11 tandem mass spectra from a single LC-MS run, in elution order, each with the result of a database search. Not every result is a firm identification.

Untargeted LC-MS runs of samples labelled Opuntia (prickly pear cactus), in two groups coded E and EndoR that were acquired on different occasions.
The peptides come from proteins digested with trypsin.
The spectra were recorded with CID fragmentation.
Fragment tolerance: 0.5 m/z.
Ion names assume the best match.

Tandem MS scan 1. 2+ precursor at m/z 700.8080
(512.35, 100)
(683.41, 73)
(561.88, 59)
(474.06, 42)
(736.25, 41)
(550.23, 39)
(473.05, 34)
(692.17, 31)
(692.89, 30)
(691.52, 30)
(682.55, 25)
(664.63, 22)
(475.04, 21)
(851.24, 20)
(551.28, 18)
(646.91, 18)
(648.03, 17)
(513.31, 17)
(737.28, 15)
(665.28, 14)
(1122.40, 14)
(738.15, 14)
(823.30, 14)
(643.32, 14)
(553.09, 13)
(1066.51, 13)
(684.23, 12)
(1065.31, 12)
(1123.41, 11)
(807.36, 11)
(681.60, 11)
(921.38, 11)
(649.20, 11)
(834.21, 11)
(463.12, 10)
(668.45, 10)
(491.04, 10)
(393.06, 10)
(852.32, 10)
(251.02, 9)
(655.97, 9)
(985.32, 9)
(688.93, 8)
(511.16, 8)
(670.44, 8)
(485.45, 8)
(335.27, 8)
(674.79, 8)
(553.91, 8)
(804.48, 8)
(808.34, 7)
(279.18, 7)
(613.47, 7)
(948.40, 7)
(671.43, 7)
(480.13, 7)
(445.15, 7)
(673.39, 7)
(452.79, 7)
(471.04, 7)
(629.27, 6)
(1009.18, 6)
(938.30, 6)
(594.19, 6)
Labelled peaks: y7 at 851.24 | y9 at 1066.51 | b3 at 335.27 | b5 at 550.23 | b7 at 823.30 | y7-NH3 at 834.21 | b10-H2O at 1122.40 | y4 or b4 at 463.12 | b8-NH3 or y8-NH3 at 921.38 | precursor-H2O++ at 692.17 | b5 isotope at 551.28 | y7 isotope at 852.32
Possible sequences:
1. YNGKSLC[+57.0215]DDSNK [75%]

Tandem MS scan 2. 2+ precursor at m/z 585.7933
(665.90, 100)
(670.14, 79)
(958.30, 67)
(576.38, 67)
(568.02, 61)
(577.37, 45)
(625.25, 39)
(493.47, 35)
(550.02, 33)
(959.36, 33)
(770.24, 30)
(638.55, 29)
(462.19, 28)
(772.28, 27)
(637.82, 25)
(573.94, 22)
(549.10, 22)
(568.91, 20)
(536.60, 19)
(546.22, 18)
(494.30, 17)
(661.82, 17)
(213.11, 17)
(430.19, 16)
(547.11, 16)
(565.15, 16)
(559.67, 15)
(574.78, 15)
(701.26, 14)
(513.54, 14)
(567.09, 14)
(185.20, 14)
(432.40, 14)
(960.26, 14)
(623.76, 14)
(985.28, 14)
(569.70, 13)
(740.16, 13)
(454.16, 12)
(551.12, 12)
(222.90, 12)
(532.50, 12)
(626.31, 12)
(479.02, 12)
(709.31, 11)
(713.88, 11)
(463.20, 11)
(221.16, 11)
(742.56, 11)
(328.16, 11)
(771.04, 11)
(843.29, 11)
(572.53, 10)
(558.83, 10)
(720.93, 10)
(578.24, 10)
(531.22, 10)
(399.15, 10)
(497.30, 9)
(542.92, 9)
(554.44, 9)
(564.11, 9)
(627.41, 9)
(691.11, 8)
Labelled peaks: y4 at 462.19 | y5 at 625.25 | y6 at 772.28 | y7 at 843.29 | y8 at 958.30 | b2 at 213.11 | b3 at 328.16 | b4 at 399.15 | b5 at 546.22 | b6 at 709.31 | a2 at 185.20 | precursor-H2O++ at 576.38 | y4 isotope at 463.20 | y5 isotope at 626.31 | y8 isotope at 959.36
Possible sequences:
1. LVDAFYGTER [85%]
Calculated monoisotopic mass: 1169.5717 Da
Precursor error: +0.3 ppm
Backbone bonds with an ion: 5 of 9
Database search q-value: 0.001

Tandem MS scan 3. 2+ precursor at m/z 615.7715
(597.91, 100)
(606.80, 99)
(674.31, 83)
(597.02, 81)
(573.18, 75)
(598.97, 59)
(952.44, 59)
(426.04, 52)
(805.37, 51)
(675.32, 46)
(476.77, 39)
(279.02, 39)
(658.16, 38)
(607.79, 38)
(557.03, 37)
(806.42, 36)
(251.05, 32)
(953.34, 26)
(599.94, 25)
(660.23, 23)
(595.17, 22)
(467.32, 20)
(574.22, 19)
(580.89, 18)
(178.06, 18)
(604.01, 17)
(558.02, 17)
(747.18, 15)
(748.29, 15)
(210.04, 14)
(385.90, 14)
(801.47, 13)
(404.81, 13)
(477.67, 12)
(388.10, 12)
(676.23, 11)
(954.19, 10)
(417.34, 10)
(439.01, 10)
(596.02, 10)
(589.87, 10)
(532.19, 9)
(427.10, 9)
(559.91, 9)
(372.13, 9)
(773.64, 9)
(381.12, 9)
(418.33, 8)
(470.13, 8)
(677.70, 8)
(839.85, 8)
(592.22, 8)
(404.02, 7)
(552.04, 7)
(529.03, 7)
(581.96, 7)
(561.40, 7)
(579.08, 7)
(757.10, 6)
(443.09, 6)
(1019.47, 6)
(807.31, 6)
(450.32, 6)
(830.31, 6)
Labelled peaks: y5 at 573.18 | y6 at 674.31 | y7 at 805.37 | y8 at 952.44 | y8++ at 476.77 | b2 at 279.02 | b3 at 426.04 | b4 at 557.03 | b5 at 658.16 | a2 at 251.05 | a4 at 529.03 | precursor-H2O++ at 606.80 | b3 isotope at 427.10 | b4 isotope at 558.02 | y5 isotope at 574.22 | y6 isotope at 675.32 | y8 isotope at 953.34
Possible sequences:
1. DYFMTPEEAK [85%]
Calculated monoisotopic mass: 1229.5274 Da
Precursor error: +0.8 ppm
Backbone bonds with an ion: 4 of 9
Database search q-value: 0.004

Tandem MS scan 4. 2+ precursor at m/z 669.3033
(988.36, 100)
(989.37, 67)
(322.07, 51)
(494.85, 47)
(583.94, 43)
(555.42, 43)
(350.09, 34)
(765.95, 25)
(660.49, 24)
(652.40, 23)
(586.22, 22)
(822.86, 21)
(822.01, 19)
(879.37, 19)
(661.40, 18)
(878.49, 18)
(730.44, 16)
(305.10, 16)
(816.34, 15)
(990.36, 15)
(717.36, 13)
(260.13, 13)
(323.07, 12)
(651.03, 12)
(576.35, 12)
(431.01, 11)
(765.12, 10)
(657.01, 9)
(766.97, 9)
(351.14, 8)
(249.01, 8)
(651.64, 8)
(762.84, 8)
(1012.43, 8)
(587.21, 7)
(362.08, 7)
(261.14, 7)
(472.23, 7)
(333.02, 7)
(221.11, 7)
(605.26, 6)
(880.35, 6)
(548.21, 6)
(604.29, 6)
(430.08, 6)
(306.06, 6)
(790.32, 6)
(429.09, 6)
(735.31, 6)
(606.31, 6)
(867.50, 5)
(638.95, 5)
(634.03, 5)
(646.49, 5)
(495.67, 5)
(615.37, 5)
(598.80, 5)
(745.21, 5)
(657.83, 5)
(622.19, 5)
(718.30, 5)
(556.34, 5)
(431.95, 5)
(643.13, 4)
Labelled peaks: y9 at 988.36 | y9++ at 494.85 | y10++ at 576.35 | b2 at 350.09 | b3-H2O at 429.09 | b5-H2O at 643.13 | a2 at 322.07 | precursor-H2O++ at 660.49 | b2 isotope at 351.14 | y9 isotope at 989.37
Possible sequences:
1. WYPTLEDGDNK [75%]

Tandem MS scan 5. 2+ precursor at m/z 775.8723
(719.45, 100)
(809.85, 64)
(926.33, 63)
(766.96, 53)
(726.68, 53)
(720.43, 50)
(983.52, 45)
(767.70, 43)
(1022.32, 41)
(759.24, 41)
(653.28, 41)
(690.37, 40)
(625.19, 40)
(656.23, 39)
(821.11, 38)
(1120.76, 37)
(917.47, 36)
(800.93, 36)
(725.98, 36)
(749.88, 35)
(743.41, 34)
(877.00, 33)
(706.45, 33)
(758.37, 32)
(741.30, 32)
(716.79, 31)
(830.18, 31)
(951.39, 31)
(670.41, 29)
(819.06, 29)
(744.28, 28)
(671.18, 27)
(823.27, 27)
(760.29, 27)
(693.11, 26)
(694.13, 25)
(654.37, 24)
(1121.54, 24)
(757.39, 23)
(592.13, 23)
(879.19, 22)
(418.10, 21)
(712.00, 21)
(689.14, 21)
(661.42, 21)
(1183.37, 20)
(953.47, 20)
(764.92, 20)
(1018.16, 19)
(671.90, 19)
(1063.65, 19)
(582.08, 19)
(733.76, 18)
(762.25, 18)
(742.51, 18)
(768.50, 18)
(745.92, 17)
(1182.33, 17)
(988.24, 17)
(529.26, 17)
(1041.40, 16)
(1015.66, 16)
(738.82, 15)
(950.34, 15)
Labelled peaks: none made
Possible sequences: no reliable match

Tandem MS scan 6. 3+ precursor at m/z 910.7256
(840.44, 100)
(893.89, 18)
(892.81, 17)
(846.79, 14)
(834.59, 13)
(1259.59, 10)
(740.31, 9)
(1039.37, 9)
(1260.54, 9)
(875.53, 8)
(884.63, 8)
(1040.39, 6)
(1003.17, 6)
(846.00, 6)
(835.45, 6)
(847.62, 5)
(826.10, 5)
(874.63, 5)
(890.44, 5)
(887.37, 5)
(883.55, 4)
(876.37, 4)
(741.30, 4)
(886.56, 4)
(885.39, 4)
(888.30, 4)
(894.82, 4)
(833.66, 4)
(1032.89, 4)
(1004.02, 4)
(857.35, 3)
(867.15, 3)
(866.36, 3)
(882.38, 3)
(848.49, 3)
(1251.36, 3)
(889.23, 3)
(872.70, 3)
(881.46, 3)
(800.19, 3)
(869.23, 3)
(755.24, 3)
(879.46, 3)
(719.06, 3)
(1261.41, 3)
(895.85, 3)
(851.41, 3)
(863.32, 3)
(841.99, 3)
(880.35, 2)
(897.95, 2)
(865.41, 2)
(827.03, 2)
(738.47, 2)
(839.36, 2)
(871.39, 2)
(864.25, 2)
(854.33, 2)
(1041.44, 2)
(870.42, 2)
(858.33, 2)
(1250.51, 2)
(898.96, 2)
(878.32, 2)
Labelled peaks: none made
Possible sequences: unassigned

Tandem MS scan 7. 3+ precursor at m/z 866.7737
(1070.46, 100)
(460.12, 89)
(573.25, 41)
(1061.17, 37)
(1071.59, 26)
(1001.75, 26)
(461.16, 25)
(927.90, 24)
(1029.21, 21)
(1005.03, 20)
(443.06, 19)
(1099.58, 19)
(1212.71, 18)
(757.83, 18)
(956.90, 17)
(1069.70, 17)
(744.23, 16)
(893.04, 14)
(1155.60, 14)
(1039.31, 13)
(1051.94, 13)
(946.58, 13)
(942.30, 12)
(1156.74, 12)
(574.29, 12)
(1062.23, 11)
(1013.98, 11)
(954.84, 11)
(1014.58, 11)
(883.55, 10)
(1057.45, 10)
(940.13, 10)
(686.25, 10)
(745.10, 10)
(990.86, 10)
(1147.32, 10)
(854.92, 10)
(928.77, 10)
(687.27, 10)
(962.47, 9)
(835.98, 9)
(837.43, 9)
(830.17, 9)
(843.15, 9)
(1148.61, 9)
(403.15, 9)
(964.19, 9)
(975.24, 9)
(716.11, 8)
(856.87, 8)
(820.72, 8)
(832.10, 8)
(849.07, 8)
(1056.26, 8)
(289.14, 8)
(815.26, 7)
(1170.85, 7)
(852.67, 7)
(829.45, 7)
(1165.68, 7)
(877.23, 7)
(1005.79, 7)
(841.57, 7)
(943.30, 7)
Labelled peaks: y2 at 289.14 | y3 at 403.15 | y4 at 460.12 | y5 at 573.25 | y6 at 686.25 | y8 at 942.30 | y16++ at 927.90 | b7 at 744.23 | b16++ at 893.04 | b17++ at 956.90 | b19++ at 1070.46 | b21++ at 1155.60 | b22++ at 1212.71 | y4-NH3 at 443.06 | b19-H2O++ at 1061.17 | y4 isotope at 461.16 | y5 isotope at 574.29 | b7 isotope at 745.10 | y8 isotope at 943.30
Possible sequences:
1. GRDTVSQPINVTC[+57.0215]EVQQLLGNNR [98%]
Calculated monoisotopic mass: 2597.2980 Da
Precursor error: +0.5 ppm
Backbone bonds with an ion: 9 of 22
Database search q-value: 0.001

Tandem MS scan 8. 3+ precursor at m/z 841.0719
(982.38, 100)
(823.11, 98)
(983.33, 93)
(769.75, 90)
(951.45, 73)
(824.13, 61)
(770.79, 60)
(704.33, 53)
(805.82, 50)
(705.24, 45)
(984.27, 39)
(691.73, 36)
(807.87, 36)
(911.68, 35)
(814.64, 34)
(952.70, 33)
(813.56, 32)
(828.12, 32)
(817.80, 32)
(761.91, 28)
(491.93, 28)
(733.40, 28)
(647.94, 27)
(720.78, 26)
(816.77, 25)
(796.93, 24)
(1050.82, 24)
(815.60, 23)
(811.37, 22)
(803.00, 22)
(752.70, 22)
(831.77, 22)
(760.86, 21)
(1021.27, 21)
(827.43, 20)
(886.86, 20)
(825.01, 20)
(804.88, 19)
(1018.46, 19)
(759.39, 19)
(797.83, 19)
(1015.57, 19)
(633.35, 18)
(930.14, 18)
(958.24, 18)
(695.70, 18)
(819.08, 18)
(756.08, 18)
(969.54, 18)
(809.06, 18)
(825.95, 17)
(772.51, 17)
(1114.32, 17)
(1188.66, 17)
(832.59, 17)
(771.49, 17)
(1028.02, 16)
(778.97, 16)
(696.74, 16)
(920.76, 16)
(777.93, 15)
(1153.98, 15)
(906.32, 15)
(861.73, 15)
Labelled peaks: none made
Possible sequences: unknown

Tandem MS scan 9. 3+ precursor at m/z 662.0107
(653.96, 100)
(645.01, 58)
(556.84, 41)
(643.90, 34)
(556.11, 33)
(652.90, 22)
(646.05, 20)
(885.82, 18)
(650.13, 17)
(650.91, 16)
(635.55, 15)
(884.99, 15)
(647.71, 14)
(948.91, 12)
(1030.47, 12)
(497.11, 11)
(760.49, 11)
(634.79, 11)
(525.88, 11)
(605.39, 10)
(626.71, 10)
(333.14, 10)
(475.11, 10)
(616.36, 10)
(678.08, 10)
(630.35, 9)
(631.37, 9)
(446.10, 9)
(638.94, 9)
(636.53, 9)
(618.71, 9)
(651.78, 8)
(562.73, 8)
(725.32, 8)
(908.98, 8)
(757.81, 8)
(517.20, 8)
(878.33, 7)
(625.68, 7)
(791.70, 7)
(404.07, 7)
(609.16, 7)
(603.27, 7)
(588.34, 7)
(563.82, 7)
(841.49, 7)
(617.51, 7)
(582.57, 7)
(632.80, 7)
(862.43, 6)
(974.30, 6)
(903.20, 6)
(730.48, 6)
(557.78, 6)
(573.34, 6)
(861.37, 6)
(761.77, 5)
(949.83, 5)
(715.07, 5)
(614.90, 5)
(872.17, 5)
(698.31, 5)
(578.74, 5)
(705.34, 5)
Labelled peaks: none made
Possible sequences: no reliable match

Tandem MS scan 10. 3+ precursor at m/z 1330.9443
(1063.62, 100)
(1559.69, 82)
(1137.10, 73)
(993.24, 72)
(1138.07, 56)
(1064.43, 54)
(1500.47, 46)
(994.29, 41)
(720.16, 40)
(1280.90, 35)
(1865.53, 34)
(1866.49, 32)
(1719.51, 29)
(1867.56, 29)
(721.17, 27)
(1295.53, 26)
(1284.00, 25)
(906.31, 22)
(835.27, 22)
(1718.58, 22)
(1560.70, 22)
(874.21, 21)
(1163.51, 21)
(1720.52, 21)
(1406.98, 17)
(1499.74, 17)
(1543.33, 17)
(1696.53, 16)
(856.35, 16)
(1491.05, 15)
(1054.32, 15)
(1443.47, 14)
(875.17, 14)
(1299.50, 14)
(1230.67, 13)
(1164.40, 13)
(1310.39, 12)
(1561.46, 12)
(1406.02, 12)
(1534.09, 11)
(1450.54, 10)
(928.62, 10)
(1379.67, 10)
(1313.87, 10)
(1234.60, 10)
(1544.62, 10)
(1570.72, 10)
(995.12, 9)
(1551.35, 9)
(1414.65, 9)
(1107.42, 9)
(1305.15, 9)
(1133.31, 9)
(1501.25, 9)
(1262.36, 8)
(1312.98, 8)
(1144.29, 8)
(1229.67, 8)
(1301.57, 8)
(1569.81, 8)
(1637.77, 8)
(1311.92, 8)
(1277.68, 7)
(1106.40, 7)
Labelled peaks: none made
Possible sequences: unidentified

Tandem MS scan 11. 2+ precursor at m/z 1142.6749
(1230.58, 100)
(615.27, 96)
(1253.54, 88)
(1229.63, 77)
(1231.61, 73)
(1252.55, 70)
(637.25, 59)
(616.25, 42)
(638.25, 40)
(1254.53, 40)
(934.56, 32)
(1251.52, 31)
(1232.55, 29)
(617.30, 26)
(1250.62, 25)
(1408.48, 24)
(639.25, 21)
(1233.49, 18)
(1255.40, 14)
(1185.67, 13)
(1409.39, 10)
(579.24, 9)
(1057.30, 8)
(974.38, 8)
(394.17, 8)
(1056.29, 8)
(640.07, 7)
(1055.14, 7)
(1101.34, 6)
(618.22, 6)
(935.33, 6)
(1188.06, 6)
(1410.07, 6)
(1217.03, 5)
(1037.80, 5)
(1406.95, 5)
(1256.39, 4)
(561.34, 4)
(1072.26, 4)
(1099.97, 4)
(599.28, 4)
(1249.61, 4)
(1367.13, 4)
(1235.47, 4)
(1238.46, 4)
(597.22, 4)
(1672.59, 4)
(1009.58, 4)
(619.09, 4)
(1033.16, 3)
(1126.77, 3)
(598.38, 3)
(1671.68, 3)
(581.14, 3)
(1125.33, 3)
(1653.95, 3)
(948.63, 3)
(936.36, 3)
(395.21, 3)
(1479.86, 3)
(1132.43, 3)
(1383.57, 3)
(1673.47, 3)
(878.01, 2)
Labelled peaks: none made
Possible sequences: no reliable match